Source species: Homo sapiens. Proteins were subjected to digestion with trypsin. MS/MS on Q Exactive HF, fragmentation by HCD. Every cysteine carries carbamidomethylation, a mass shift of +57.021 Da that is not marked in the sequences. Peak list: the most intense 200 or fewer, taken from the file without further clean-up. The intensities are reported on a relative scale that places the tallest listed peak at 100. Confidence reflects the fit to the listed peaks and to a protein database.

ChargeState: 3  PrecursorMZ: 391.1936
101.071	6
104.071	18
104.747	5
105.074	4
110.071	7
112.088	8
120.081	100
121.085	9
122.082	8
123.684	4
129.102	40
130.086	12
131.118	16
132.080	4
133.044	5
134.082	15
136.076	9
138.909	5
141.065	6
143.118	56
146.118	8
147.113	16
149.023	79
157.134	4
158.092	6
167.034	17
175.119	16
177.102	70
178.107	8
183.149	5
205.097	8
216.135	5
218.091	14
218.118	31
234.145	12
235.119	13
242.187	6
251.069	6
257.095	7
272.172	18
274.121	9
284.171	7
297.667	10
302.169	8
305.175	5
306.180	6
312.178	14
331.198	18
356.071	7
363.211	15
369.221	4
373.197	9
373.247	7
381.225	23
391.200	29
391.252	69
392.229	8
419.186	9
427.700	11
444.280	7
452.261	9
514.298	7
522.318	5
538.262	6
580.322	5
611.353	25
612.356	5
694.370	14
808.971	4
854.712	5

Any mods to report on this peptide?
Negative.

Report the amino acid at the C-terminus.
Lysine, i.e. K.

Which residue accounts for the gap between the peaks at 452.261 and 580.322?
The residue matching the gap of 128.061 is glutamine (Q), residue mass 128.059.

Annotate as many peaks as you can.
m/z 101.07: immonium Q
m/z 110.07: immonium H
m/z 120.08: immonium F
m/z 121.09: immonium F 13C
m/z 129.10: y1-H2O
m/z 130.09: y1-NH3
m/z 133.04: immonium C(cam)
m/z 147.11: y1
m/z 177.10: a2
m/z 178.11: a2 13C
m/z 205.10: b2
m/z 218.12: y4-NH3(2+)
m/z 284.17: y2
m/z 363.21: y3-H2O
m/z 381.23: y3
m/z 419.19: y7-NH3(2+)
m/z 427.70: y7(2+)
m/z 452.26: y4
m/z 580.32: y5
m/z 694.37: y6

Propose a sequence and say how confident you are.
GFLCNQAPHK (99%)

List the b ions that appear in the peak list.
b2.

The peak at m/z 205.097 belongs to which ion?
m/z 205.097 corresponds to b2, i.e. the first 2 residues (GF), charge 1+.

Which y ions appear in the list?
y1, y2, y3, y4, y5, y6 and y7.

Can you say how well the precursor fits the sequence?
The error is -1.2 ppm, given a calculated m/z of 391.1941.